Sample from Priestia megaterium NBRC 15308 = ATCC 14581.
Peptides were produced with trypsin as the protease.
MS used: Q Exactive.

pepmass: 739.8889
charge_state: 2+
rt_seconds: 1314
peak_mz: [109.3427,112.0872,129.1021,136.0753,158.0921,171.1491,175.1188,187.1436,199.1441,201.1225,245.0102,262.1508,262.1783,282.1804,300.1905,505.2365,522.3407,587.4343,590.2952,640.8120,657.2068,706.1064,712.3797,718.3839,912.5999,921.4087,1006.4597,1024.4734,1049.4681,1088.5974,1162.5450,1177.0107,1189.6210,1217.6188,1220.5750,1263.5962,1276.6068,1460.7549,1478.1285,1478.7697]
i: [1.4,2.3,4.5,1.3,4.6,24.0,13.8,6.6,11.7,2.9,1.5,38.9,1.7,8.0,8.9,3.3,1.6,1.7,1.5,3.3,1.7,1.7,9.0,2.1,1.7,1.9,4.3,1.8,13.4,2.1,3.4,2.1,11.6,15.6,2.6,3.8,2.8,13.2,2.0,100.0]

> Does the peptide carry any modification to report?
No, none.

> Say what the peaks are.
y1 at 175.1188; y2 at 262.1508; y4 at 505.2365; y10 2+ at 590.2952; y11 2+ at 640.8120; b2 at 199.1441; b3 at 300.1905; b10 at 1088.5974; b11 at 1217.6188; y1-NH3 at 158.0921; y7-NH3 at 921.4087; y9-NH3 at 1049.4681; y10-NH3 at 1162.5450; y11-NH3 at 1263.5962; b3-H2O at 282.1804; a2 at 171.1491; prec at 1478.7697; internal VT at 201.1225; imm R-NH3 at 112.0872; imm Y at 136.0753

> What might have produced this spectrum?
- VVTLGAYNRNESR - 0.99